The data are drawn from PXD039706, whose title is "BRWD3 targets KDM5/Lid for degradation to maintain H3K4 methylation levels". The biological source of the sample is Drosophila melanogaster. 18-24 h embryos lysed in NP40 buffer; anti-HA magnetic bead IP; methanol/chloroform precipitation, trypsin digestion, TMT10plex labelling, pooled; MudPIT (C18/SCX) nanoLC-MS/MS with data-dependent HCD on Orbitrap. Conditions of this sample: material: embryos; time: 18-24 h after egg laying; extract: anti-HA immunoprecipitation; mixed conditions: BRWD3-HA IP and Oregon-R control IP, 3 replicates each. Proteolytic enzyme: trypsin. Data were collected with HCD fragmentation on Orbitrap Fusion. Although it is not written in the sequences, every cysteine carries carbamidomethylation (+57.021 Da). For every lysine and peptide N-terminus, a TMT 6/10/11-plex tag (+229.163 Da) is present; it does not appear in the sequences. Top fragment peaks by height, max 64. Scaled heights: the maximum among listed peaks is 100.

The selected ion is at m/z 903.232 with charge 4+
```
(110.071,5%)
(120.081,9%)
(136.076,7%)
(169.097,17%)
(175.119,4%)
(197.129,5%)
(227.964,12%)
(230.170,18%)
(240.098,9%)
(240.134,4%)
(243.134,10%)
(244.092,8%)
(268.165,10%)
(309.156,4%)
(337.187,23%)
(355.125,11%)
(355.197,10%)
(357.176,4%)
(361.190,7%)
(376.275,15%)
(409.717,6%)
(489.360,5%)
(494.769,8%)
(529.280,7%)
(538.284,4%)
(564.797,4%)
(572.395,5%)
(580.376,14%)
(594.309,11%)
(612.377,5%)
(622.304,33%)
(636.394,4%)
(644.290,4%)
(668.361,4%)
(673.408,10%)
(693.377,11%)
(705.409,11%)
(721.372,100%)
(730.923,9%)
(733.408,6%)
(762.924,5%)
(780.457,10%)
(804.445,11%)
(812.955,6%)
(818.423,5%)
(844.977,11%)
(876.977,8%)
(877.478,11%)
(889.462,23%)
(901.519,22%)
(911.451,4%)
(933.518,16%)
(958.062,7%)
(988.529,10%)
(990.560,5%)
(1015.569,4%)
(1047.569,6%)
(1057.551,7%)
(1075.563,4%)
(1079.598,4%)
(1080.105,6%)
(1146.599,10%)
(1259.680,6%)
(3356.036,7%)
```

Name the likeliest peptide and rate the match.
DNYVPAVSALEQDIIEVDADTKEM[+15.9949]LK
ID confidence: 0.99

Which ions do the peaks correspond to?
y(1) (376.28), y(2) (489.36), y(3) (636.39), y(6)++ (612.38), y(8)++ (705.41), y(9)++ (762.92), y(11)++ (876.98), y(12)++ (933.52), y(14)++ (1047.57), b(3) (622.30), b(4) (721.37), b(5) (818.42), b(6) (889.46), b(7) (988.53), b(8) (1075.56), b(9) (1146.60), b(10) (1259.68), y(3)-CH4SO (572.40), y(6)-CH4SO++ (580.38), y(8)-CH4SO++ (673.41), y(9)-CH4SO++ (730.92), y(11)-CH4SO++ (844.98), y(12)-CH4SO++ (901.52), y(14)-CH4SO++ (1015.57), b(8)-H2O (1057.55), a(3) (594.31), a(4) (693.38), int PA (169.10), int VP (197.13), int LE (243.13), int QD (244.09), int VPA (268.17), int PAVS (355.20), int QDI (357.18), imm. Y (136.08), intact tag (230.17), y(11)++ 13C (877.48)

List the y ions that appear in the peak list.
y1, y2, y3, y6, y8, y9, y11, y12 and y14.

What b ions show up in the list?
b3, b4, b5, b6, b7, b8, b9 and b10.

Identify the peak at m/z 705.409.
m/z 705.409 is y(8)++: the last 8 residues (ADTKEMLK), charge 2+.

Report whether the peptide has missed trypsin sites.
After K22; 1 in total.